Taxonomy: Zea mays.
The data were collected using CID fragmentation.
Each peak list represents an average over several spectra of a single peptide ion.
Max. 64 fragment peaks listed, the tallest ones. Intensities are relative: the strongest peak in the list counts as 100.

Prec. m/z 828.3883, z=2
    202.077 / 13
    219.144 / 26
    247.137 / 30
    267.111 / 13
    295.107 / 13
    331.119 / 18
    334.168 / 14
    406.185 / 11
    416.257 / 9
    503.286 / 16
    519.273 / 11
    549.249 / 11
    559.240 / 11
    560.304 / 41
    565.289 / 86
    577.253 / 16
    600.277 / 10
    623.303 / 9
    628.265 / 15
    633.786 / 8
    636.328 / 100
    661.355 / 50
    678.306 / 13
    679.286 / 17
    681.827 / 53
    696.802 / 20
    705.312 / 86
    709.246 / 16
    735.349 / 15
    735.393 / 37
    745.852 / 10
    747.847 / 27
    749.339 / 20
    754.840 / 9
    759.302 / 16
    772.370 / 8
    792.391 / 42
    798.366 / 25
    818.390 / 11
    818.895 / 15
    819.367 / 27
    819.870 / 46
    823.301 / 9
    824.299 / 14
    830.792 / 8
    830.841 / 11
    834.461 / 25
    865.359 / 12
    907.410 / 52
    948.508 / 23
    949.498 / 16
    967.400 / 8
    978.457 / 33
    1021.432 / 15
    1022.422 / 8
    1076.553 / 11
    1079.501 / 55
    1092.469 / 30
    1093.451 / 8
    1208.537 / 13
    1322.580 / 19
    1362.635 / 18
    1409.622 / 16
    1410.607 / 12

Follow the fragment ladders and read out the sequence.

In neutral form, the 2+ precursor at m/z 828.3883 has a mass of 1654.762 Da.

y-ion ladder, read starting at the C-terminus, from H2O plus a proton (19.018):
y(n) 416.257: +397.239 = an open gap
y(n) 503.286: +87.029 = S
y(n) 560.304: +57.018 = G
y(n) 661.355: +101.051 = T
y(n) 792.391: +131.036 = M
y(n) 907.410: +115.019 = D
y(n) 978.457: +71.047 = A
y(n) 1079.501: +101.044 = T
y(n) 1208.537: +129.036 = E
y(n) 1322.580: +114.043 = a mass that would fit N, or G + G
y(n) 1409.622: +87.042 = S
Going from the last y ion to the whole peptide (MH+): 246.15 = tentatively F + V, order unknown

b series, reading in from the N-terminus, initial value a proton (1.007):
b2 247.137: +246.130 = tentatively F + V, order unknown
b3 334.168: +87.031 = S
b(n) 577.253: +243.085 = tentatively D + Q, or E + N, or G + W, order unknown
b(n) 678.306: +101.053 = T
b(n) 749.339: +71.033 = A

So far the sequence reads <gap 246.130>S<gap 114.043>ETADMTGS<gap 397.239>, with masses in place of the unread parts.

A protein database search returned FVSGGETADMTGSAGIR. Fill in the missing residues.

FV accounts for the 246.130 gap (calc. 246.137).
GG accounts for the 114.043 gap (calc. 114.043).
AGIR accounts for the 397.239 gap (calc. 397.244).
Peptide mass: 1654.762 Da (calculated).

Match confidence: confident, 99%
Fragment annotation:
- 202.08: internal-SGG
- 219.14: a(2)
- 247.14: b(2)
- 331.12: internal-SGGE
- 334.17: b(3)
- 416.26: y(4)
- 503.29: y(5)
- 559.24: b(6)-H2O
- 560.30: y(6)
- 577.25: b(6)
- 661.36: y(7)
- 678.31: b(7)
- 696.80: y(15)-NH3²⁺
- 705.31: y(15)²⁺
- 745.85: y(16)-H2O²⁺
- 749.34: b(8)
- 754.84: y(16)²⁺
- 792.39: y(8)
- 819.37: prec-H2O²⁺
- 819.87: prec-NH3²⁺
- 907.41: y(9)
- 978.46: y(10)
- 1079.50: y(11)
- 1208.54: y(12)
- 1322.58: y(14)
- 1409.62: y(15)
- 1410.61: y(15) 13C